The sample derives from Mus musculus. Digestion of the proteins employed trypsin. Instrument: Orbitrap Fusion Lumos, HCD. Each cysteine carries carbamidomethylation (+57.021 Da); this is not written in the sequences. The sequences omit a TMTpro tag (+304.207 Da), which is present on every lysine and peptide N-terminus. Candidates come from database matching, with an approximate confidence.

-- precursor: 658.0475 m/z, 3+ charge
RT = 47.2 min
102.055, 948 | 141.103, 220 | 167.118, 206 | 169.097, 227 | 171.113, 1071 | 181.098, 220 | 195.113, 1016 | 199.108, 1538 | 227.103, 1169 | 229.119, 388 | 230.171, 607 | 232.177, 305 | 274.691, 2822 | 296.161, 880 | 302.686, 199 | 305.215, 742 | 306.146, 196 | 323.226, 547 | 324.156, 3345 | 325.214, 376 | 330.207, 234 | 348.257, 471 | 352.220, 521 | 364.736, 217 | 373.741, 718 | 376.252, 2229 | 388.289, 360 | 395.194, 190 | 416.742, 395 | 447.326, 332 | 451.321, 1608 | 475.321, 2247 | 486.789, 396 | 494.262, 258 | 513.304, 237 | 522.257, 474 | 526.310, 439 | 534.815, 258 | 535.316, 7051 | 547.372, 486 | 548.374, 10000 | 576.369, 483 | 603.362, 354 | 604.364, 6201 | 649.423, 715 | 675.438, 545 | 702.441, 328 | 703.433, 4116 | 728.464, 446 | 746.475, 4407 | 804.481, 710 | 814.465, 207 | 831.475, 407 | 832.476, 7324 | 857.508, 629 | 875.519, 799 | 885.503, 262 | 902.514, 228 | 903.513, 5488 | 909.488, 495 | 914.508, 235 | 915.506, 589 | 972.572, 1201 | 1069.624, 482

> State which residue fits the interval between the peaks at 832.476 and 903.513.
The match is alanine (A): gap 71.037, residue mass 71.037.

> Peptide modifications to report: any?
No, none.

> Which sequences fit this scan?
1. AVEVEAPPEPTPK (very high)

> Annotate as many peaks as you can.
451.321 = y1+, 548.374 = y2+, 274.691 = y2++, 649.423 = y3+, 325.214 = y3++, 746.475 = y4+, 373.741 = y4++, 875.519 = y5+, 972.572 = y6+, 486.789 = y6++, 1069.624 = y7+, 535.316 = y7++, 376.252 = b1+, 475.321 = b2+, 604.364 = b3+, 703.433 = b4+, 832.476 = b5+, 903.513 = b6+, 728.464 = y4-H2O+, 364.736 = y4-H2O++, 857.508 = y5-H2O+, 526.310 = y7-H2O++, 814.465 = b5-H2O+, 885.503 = b6-H2O+, 348.257 = a1+, 447.326 = a2+, 576.369 = a3+, 675.438 = a4+, 804.481 = a5+, 141.103 = int AP-CO, 167.118 = int PP-CO, 169.097 = int AP, 171.113 = int PT-CO, 181.098 = int PT-H2O, 195.113 = int PP, 199.108 = int PT, 227.103 = int PE, 229.119 = int VE, 296.161 = int PTP, 306.146 = int PPE-H2O, 324.156 = int PPE, 395.194 = int EAPP, 522.257 = int PPEPT, 102.055 = immonium E, 305.215 = whole tag

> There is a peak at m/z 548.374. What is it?
What appears at m/z 548.374 is y2+, namely the last 2 residues (PK), charge 1+.